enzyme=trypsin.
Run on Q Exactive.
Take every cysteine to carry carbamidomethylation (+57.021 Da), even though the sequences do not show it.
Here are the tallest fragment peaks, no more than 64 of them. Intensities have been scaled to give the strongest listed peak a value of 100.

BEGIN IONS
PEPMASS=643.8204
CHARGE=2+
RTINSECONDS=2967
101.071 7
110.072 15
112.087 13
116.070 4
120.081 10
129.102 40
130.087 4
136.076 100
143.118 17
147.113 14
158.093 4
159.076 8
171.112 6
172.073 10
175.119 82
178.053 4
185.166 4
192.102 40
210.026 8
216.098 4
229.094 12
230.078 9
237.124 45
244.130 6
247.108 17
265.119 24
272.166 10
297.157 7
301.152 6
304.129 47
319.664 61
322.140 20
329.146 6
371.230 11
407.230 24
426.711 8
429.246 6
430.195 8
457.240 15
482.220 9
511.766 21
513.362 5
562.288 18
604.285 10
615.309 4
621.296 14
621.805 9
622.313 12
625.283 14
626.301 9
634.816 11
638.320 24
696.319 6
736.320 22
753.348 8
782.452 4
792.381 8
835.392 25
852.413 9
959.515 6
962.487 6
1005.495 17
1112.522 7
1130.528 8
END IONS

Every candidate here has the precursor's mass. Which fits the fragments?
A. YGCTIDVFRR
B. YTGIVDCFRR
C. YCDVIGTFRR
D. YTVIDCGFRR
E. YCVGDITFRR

It's B: YTGIVDCFRR. For the b and y ions, the match counts are 3 for A, 10 for B, 3 for C, 5 for D and 3 for E.

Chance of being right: 0.99
What each peak is:
- 112.087: R-NH3 immonium
- 120.081: F immonium
- 136.076: Y immonium
- 143.118: internal GI-CO
- 158.093: y1-NH3
- 159.076: internal TG
- 171.112: internal GI
- 175.119: y1
- 237.124: a2
- 247.108: b2-H2O
- 265.119: b2
- 304.129: b3-H2O
- 322.140: b3
- 371.230: internal TGIV
- 426.711: y6^2+
- 511.766: y8^2+
- 562.288: y9^2+
- 621.296: y4-NH3
- 634.816: precursor-H2O^2+
- 638.320: y4
- 736.320: y5-NH3
- 753.348: y5
- 835.392: y6-NH3
- 852.413: y6
- 1005.495: y8-NH3
- 1112.522: b9